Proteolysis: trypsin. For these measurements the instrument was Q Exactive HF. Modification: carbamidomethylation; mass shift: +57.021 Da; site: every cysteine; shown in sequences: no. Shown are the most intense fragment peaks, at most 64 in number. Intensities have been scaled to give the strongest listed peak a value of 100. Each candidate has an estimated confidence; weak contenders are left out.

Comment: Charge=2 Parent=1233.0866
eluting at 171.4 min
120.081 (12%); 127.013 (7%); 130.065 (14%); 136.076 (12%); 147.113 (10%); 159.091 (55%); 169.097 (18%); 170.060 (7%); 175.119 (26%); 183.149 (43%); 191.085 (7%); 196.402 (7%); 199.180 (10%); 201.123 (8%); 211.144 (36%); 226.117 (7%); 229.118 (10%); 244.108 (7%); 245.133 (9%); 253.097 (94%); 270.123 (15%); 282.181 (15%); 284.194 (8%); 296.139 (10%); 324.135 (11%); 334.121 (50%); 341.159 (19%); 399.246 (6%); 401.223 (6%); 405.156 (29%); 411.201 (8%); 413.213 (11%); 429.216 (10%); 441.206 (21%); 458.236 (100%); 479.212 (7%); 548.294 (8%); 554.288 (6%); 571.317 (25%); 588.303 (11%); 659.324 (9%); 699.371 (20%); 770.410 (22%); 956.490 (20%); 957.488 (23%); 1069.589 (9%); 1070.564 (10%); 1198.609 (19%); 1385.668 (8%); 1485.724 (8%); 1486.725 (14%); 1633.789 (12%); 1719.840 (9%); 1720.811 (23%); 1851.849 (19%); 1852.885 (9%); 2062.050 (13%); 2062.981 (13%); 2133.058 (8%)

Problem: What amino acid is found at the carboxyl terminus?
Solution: Residue: arginine (R).

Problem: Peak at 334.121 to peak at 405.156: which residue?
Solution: The interval measures 71.035 and matches alanine (A), residue mass 71.037.

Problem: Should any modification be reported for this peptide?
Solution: Yes: oxidation on M2.

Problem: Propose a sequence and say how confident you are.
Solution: WM[Oxidation]APIMSFTADEIWAQLPGER, 99%

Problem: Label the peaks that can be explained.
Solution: 175.119 is y1, 458.236 is y4, 571.317 is y5, 699.371 is y6, 770.410 is y7, 956.490 is y8, 1069.589 is y9, 1198.609 is y10, 1485.724 is y13, 1719.840 is y15, 334.121 is b2, 405.156 is b3, 441.206 is y4-NH3, 554.288 is y5-NH3, 270.123 is b2-CH4SO, 341.159 is b3-CH4SO, 169.097 is internal-AP, 183.149 is internal-PI-CO, 211.144 is internal-PI, 245.133 is internal-IM, 282.181 is internal-API, 429.216 is internal-M[Oxidation]API, 120.081 is F immonium, 159.091 is W immonium, 957.488 is y8 M+1, 1486.725 is y13 M+1

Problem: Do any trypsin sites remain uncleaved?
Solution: It has none.

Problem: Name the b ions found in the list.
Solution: b2 and b3.

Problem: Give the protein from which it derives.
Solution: Isoleucine--tRNA ligase (ileS, B4F2T5, Proteus mirabilis), residues 761 to 781.